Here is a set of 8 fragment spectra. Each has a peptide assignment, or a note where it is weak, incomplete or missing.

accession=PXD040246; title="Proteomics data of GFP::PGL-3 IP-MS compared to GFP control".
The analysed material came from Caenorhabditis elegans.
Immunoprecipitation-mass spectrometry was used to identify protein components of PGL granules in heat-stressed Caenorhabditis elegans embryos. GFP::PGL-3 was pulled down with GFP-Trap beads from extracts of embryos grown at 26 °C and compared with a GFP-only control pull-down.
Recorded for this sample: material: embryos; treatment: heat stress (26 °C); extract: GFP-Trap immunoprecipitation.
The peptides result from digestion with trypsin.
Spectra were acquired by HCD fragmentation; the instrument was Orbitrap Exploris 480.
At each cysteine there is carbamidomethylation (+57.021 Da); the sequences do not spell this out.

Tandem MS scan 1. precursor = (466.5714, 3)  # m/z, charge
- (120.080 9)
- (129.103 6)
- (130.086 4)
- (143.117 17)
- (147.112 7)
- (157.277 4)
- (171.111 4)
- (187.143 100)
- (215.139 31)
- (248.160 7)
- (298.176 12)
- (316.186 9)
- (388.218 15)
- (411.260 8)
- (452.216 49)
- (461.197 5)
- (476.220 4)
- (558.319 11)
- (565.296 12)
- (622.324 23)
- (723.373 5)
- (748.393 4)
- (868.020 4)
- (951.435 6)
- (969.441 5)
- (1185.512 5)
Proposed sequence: TLTIMDTGIGM(ox)TK (prob. 99%)
Identified fragments: [(147.112, "y1"), (248.160, "y2"), (452.216, "y4"), (565.296, "y5"), (622.324, "y6"), (723.373, "y7"), (969.441, "y9"), (215.139, "b2"), (316.186, "b3"), (129.103, "y1-H2O"), (130.086, "y1-NH3"), (388.218, "y4-CH4SO"), (951.435, "y9-H2O"), (476.220, "y9-H2O(2+)"), (298.176, "b3-H2O"), (411.260, "b4-H2O"), (187.143, "a2"), (143.117, "internal GI-CO"), (171.111, "internal GI")]

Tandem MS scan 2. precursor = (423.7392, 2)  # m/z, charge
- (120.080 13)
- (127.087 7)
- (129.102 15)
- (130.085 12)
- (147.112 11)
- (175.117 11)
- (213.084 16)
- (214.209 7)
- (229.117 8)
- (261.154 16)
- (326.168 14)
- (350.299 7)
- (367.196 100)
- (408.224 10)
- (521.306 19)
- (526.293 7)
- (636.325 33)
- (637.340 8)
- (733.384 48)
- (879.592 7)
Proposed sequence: LPDLFNK (prob. 99%)
Identified fragments: [(147.112, "y1"), (261.154, "y2"), (408.224, "y3"), (521.306, "y4"), (636.325, "y5"), (733.384, "y6"), (367.196, "y6(2+)"), (326.168, "b3"), (129.102, "y1-H2O"), (130.085, "y1-NH3"), (213.084, "internal PD"), (229.117, "internal DL"), (120.080, "immonium F")]

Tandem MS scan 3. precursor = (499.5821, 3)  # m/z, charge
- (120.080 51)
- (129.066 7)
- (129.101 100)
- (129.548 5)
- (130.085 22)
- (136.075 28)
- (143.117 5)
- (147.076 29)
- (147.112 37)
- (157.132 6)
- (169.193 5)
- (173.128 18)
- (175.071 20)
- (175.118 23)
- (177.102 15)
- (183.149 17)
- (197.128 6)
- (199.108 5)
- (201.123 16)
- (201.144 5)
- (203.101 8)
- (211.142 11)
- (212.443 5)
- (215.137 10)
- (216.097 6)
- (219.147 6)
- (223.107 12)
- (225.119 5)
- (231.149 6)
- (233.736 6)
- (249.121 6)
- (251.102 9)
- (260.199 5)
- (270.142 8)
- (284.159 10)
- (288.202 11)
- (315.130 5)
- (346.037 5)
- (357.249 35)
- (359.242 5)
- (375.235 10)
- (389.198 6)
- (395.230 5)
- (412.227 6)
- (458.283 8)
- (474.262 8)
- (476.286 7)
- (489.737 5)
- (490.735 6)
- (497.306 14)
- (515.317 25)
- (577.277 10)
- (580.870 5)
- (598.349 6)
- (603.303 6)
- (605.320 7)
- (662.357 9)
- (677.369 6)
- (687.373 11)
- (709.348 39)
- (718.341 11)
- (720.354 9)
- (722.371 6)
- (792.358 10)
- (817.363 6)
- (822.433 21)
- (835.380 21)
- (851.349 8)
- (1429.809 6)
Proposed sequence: KVFTEDDM(ox)GTPLK (prob. 99%)
Identified fragments: [(147.112, "y1"), (260.199, "y2"), (357.249, "y3"), (515.317, "y5"), (662.357, "y6"), (389.198, "y7(2+)"), (375.235, "b3"), (476.286, "b4"), (605.320, "b5"), (720.354, "b6"), (835.380, "b7"), (129.101, "y1-H2O"), (130.085, "y1-NH3"), (497.306, "y5-H2O"), (211.142, "b2-NH3"), (458.283, "b4-H2O"), (817.363, "b7-H2O"), (120.080, "immonium F")]

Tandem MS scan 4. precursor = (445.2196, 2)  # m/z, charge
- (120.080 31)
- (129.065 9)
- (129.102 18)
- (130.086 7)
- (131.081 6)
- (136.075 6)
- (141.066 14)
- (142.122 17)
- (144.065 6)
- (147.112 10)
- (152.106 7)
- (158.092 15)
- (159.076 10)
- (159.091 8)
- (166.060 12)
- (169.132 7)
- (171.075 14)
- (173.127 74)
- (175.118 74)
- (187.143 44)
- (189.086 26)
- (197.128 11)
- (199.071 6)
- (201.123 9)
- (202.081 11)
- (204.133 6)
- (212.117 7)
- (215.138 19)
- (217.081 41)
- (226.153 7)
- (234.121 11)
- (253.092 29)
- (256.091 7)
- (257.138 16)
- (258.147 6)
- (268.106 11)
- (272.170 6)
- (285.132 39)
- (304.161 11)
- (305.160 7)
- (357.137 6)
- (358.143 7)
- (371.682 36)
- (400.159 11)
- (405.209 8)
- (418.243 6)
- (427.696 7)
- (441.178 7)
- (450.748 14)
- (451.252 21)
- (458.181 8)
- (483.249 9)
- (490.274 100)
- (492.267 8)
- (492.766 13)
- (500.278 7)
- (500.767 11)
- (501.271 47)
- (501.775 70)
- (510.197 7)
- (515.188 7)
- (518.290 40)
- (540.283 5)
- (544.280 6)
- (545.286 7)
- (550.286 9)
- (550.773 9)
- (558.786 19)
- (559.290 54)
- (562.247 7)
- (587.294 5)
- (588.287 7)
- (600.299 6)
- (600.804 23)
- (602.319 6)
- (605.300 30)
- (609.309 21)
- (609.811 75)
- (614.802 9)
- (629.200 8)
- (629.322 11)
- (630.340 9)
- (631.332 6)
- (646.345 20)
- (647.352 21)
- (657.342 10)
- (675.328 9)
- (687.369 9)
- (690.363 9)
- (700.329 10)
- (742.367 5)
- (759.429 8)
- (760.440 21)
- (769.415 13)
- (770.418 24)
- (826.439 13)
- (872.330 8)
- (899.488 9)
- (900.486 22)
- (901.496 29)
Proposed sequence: FHDPAFR (prob. 80%)
Identified fragments: [(175.118, "y1"), (490.274, "y4"), (605.300, "y5"), (371.682, "y6(2+)"), (285.132, "b2"), (400.159, "b3"), (158.092, "y1-NH3"), (305.160, "y2-NH3"), (587.294, "y5-H2O"), (257.138, "a2"), (120.080, "immonium F")]

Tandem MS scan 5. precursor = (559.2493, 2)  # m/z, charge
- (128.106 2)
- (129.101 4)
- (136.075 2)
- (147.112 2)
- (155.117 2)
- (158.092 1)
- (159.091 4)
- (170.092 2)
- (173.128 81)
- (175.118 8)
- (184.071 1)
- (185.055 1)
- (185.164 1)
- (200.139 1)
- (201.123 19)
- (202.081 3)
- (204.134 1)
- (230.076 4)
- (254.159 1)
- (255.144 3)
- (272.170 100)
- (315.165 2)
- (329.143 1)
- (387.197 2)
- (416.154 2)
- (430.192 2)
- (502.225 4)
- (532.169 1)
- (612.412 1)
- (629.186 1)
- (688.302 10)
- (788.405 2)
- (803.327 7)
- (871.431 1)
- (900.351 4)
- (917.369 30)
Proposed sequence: TVNDWDDPR (prob. 99%)
Identified fragments: [(175.118, "y1"), (272.170, "y2"), (387.197, "y3"), (502.225, "y4"), (688.302, "y5"), (803.327, "y6"), (917.369, "y7"), (201.123, "b2"), (315.165, "b3"), (430.192, "b4"), (158.092, "y1-NH3"), (254.159, "y2-H2O"), (255.144, "y2-NH3"), (900.351, "y7-NH3"), (173.128, "a2"), (202.081, "internal ND-CO"), (230.076, "internal ND"), (329.143, "internal VND"), (416.154, "internal NDW"), (159.091, "immonium W")]

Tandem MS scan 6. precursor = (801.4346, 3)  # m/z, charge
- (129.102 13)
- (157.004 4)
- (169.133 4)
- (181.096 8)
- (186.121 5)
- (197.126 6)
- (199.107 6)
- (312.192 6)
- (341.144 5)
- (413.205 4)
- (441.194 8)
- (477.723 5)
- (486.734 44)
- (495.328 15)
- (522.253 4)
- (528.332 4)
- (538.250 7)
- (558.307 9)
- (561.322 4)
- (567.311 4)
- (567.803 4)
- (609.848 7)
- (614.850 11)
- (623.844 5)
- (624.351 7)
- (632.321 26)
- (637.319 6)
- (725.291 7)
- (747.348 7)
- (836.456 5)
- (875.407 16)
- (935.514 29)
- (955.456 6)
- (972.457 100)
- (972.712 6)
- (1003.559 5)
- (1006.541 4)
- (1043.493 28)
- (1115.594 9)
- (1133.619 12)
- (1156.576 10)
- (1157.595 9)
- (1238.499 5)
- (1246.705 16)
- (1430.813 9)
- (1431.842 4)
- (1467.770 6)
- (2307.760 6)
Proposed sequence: LGKPVPEDVPTIIAPGADGPTETK (prob. 90%)
Identified fragments: [(632.321, "y6"), (747.348, "y7"), (875.407, "y9"), (972.457, "y10"), (486.734, "y10(2+)"), (1043.493, "y11"), (522.253, "y11(2+)"), (1156.576, "y12"), (1467.770, "y15"), (495.328, "b5"), (836.456, "b8"), (935.514, "b9"), (1133.619, "b11"), (567.311, "b11(2+)"), (1246.705, "b12"), (623.844, "b12(2+)"), (1430.813, "b14"), (129.102, "y1-H2O"), (477.723, "y10-H2O(2+)"), (1115.594, "b11-H2O"), (558.307, "b11-H2O(2+)"), (614.850, "b12-H2O(2+)"), (169.133, "internal PV-CO"), (181.096, "internal PT-H2O"), (186.121, "internal GK"), (197.126, "internal PV"), (199.107, "internal PT"), (312.192, "internal PTI"), (341.144, "internal PGAD"), (441.194, "internal VPED"), (538.250, "internal PVPED"), (637.319, "internal PVPEDV"), (624.351, "b12(2+) isotope")]

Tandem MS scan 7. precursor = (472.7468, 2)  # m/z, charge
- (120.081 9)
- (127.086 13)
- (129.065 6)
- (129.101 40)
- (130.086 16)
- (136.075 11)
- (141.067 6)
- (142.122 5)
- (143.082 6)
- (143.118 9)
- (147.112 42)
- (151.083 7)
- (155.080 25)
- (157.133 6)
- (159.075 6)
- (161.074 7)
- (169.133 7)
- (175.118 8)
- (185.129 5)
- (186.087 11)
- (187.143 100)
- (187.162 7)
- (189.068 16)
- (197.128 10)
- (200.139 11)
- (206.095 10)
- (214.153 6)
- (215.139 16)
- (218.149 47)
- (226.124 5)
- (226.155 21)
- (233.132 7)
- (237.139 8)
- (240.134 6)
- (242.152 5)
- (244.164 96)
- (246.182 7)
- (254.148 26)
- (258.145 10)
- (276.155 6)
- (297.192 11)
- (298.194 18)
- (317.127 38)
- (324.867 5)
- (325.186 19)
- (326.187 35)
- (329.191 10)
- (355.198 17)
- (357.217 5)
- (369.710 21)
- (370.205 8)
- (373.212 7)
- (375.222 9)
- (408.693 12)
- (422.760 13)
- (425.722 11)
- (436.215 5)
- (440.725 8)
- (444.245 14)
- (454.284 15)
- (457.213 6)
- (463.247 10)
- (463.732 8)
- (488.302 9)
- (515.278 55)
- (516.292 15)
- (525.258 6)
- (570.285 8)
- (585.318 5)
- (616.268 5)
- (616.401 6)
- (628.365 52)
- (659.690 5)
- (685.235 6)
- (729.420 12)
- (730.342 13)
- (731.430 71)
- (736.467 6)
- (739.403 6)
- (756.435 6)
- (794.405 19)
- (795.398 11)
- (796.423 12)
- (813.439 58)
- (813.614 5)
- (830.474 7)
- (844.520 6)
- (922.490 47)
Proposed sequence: MGQIAAEPK (prob. 99%)
Identified fragments: [(147.112, "y1"), (244.164, "y2"), (373.212, "y3"), (444.245, "y4"), (515.278, "y5"), (258.145, "y5(2+)"), (628.365, "y6"), (756.435, "y7"), (813.439, "y8"), (189.068, "b2"), (317.127, "b3"), (129.101, "y1-H2O"), (130.086, "y1-NH3"), (226.155, "y2-H2O"), (355.198, "y3-H2O"), (739.403, "y7-NH3"), (369.710, "y7-H2O(2+)"), (370.205, "y7-NH3(2+)"), (796.423, "y8-NH3"), (161.074, "a2")]

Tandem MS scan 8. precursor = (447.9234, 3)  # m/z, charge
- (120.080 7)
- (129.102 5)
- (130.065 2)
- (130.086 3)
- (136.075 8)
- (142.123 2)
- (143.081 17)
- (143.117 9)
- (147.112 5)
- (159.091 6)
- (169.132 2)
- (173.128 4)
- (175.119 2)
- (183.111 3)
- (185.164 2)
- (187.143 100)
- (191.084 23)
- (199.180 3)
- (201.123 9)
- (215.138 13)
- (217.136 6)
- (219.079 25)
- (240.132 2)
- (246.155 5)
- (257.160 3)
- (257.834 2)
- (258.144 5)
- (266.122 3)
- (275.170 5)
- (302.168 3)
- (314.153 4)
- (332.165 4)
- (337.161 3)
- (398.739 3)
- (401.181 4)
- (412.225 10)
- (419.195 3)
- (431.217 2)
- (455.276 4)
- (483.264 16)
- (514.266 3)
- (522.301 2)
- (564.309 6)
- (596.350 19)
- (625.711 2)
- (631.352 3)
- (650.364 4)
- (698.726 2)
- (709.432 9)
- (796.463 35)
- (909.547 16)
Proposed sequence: TLSMISLIAHQK (prob. 99%)
Identified fragments: [(147.112, "y1"), (275.170, "y2"), (412.225, "y3"), (483.264, "y4"), (596.350, "y5"), (709.432, "y6"), (796.463, "y7"), (398.739, "y7(2+)"), (909.547, "y8"), (455.276, "y8(2+)"), (564.309, "y10(2+)"), (215.138, "b2"), (302.168, "b3"), (129.102, "y1-H2O"), (130.086, "y1-NH3"), (257.160, "y2-H2O"), (258.144, "y2-NH3"), (187.143, "a2"), (173.128, "internal LS-CO"), (183.111, "internal LS-H2O"), (191.084, "internal SM-CO"), (201.123, "internal LS"), (219.079, "internal SM"), (266.122, "internal HQ"), (314.153, "internal LSM-H2O"), (332.165, "internal LSM"), (337.161, "internal AHQ"), (419.195, "internal SMIS")]